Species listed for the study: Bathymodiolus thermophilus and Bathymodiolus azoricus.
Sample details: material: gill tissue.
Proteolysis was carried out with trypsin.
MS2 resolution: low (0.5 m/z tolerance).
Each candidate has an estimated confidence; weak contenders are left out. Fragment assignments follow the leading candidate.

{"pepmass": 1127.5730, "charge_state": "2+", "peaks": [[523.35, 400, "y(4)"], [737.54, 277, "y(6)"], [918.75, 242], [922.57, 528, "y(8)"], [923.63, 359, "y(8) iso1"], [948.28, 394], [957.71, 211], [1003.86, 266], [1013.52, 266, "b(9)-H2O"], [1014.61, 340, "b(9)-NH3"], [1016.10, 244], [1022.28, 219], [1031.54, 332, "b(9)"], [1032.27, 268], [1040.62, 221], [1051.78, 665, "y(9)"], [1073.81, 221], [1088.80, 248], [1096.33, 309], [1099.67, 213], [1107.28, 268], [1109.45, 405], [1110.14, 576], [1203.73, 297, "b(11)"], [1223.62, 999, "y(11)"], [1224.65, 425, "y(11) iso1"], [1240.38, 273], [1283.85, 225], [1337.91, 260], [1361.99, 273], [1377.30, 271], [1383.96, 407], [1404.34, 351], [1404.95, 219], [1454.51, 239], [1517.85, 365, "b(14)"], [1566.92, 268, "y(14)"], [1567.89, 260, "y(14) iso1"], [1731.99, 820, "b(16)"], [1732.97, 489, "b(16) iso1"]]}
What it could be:
* VLNFTLDDITAENATLSNFR 90%
Molecular formula: C99H156N26O34 | Error: +1.6 ppm | Explained intensity: 51% | Order not shown by the fragments: V1-L6, D7-I9, T10-A11, N13-A14, T15-L16, S17-R20